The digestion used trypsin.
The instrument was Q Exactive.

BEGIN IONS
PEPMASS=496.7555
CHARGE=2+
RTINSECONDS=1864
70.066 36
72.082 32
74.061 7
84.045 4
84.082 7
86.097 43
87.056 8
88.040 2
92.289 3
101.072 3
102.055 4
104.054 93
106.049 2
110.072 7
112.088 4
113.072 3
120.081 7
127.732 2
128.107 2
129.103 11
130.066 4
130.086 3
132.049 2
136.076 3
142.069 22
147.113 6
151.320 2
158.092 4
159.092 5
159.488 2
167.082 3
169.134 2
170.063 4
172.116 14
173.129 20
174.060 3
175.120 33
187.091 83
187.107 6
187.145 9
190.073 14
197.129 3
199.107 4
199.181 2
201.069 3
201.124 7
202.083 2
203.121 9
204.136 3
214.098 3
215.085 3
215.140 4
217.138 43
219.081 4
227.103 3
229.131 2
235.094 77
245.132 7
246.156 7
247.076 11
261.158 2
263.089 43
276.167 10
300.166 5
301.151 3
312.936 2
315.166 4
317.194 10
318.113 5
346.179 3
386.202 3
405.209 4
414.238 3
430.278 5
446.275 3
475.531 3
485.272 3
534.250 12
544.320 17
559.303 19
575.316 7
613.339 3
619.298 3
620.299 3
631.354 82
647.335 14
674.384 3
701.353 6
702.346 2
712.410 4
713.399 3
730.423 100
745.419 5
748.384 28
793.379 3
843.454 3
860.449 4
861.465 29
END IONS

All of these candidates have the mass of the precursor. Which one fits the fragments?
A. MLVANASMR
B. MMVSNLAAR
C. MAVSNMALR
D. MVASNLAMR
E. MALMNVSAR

Pick B, MMVSNLAAR. Looking at matched b and y ions, we get 4 for A, 9 for B, 3 for C, 3 for D and 3 for E.

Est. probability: 0.99
Assignments: 72.082 [immonium V]; 86.097 [immonium L/I]; 87.056 [immonium N]; 104.054 [immonium M]; 112.088 [immonium R-NH3]; 158.092 [y1-NH3]; 175.120 [y1]; 187.107 [int. VS]; 202.083 [int. SN]; 229.131 [y2-NH3]; 235.094 [a2]; 246.156 [y2]; 263.089 [b2]; 300.166 [y3-NH3]; 301.151 [int. VSN]; 315.166 [int. SNL]; 317.194 [y3]; 386.202 [int. SNLA]; 414.238 [int. VSNL]; 430.278 [y4]; 544.320 [y5]; 613.339 [y6-H2O]; 631.354 [y6]; 712.410 [y7-H2O]; 713.399 [y7-NH3]; 730.423 [y7]; 843.454 [y8-H2O]; 861.465 [y8]